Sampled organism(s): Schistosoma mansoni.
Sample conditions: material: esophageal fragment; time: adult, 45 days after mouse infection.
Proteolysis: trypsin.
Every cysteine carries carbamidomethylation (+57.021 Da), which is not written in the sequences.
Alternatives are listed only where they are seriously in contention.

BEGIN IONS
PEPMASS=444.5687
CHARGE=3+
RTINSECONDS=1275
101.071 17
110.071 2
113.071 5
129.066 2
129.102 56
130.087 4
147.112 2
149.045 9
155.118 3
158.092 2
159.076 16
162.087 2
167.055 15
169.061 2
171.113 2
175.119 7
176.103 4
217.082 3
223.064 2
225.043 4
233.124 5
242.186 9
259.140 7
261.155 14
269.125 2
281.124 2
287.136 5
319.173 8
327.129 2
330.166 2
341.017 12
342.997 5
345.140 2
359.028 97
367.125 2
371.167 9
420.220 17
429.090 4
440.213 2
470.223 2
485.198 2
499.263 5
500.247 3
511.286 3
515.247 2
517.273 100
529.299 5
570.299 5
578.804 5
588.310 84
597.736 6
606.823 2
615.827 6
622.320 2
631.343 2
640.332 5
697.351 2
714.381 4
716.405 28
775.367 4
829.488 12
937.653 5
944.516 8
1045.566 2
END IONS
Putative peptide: TGQTDLKAPTSGR
ID confidence: secure
Next best: nothing close
Modified residues: none
Chemical formula: C54H94N18O21
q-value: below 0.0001
Observed mass: 1330.684 Da
Order taken from the database: S11-G12
Assignments: immonium Q at 101.071, y1-17 at 158.092, b2 at 159.076, y1 at 175.119, int TD at 217.082, int LK at 242.186, y5^2 at 259.140, b3-18 at 269.125, b3 at 287.136, y3 at 319.173, int QTD-18 at 327.129, int TDL at 330.166, int QTD at 345.140, y4 at 420.220, b5-18 at 485.198, y5-18 at 499.263, y5-17 at 500.247, y5 at 517.273, y6-18 at 570.299, y11-17^2 at 578.804, y6 at 588.310, y12-18^2 at 606.823, y12^2 at 615.827, y7 at 716.405, y8 at 829.488, y9 at 944.516, y10 at 1045.566